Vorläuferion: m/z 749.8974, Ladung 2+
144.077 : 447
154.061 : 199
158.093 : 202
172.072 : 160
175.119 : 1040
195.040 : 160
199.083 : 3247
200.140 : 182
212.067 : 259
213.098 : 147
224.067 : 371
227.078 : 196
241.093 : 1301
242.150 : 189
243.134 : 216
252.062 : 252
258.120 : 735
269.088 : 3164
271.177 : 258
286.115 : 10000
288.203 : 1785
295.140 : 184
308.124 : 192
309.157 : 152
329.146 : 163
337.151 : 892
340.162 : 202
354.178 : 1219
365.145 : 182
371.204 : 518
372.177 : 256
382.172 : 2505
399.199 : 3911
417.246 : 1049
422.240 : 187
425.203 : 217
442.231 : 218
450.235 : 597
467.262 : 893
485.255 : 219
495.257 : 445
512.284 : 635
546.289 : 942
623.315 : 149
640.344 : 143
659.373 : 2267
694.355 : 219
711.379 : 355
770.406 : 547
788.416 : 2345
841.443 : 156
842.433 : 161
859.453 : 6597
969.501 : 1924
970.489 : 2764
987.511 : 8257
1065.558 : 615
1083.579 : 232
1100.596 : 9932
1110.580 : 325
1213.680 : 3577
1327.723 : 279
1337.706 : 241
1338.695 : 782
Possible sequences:
- [Carbamidomethyl]-NNLLQAELEELR (uncertain, 60%)
- another sequence or form (uncertain, 40%)
Neutral mass: 1497.780 Da
Annotation: {"b2": 286.115, "y9": 1100.596, "y8": 987.511, "y7": 859.453, "b3": 399.199, "y10": 1213.680, "b2-NH3": 269.088, "y8-NH3": 970.489, "b3-NH3": 382.172, "y6": 788.416, "y5": 659.373, "y8-H2O": 969.501, "y2": 288.203, "y3": 417.246, "y1": 175.119, "y4": 546.289, "a2": 258.120, "b4": 512.284, "y6-H2O": 770.406, "a3": 371.204, "a1": 144.077, "b4-NH3": 495.257, "b6": 711.379, "y11": 1327.723, "y2-NH3": 271.177, "int ELE": 372.177, "y9-NH3": 1083.579, "y8-H2O^2": 485.255, "b6-NH3": 694.355, "int LQAE": 442.231, "int EL": 243.134, "y1-NH3": 158.093, "int LQ": 242.150, "int QAE": 329.146, "y7-NH3": 842.433, "b1": 172.072, "y7-H2O": 841.443, "b5-NH3": 623.315, "b5": 640.344}

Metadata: Source species: Mus musculus. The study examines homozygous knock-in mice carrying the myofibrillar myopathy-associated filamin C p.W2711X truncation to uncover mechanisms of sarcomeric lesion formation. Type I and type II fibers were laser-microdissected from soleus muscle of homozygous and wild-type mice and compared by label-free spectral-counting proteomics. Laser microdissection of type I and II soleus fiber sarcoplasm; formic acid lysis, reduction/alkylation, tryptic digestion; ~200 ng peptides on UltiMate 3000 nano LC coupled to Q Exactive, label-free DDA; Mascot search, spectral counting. Experimental condition: material: soleus muscle fiber sarcoplasm, laser-microdissected; extract: tryptic digest. Cleavage enzyme: trypsin. Mass spectrometer used: Q Exactive.